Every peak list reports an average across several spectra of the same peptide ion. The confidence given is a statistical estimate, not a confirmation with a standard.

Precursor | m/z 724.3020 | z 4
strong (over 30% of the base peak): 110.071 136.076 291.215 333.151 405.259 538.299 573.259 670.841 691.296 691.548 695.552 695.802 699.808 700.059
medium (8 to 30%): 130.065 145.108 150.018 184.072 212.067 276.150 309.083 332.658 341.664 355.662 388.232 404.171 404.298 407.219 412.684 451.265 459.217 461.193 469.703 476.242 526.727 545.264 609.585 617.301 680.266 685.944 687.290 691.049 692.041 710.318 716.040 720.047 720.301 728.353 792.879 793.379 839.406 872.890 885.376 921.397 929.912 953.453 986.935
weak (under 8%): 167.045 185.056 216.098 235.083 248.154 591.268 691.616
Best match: (+144.10)-MNS(+79.97)NHNNNC(+57.02)EDK(+144.10)DNDWSYLR, probability 0.99
Cleavages seen: 12 of 19
Residues whose order the peaks leave open: N2-N6, D15-W16, Y18-R20
Fragment matches:
mz,ion
700.059,precursor-H3PO4 4+ iso1
110.071,imm(H)
573.259,b4-H3PO4
699.808,precursor-H3PO4 4+
136.076,imm(Y)
670.841,y9 2+
538.299,y4
145.108,intact tag
412.684,b6-H3PO4 2+
953.453,y7
720.301,precursor-NH3 4+ iso1
459.217,b3-H3PO4
872.890,y12 2+
526.727,b8-H3PO4 2+
986.935,y14 2+
929.912,y13 2+
388.232,int. DK(+144.10)
720.047,precursor-NH3 4+
469.703,b7-H3PO4 2+
710.318,b5-H3PO4
728.353,y10 2+
793.379,y11 2+ iso1
355.662,b5-H3PO4 2+
609.585,b12 3+
617.301,int. DK(+144.10)DN
451.265,y3
685.944,b14 3+
276.150,b1
792.879,y11 2+
839.406,y6
921.397,y13-NH3 2+
248.154,a1

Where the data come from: Sample from Plasmodium falciparum. The method of fragmentation was HCD.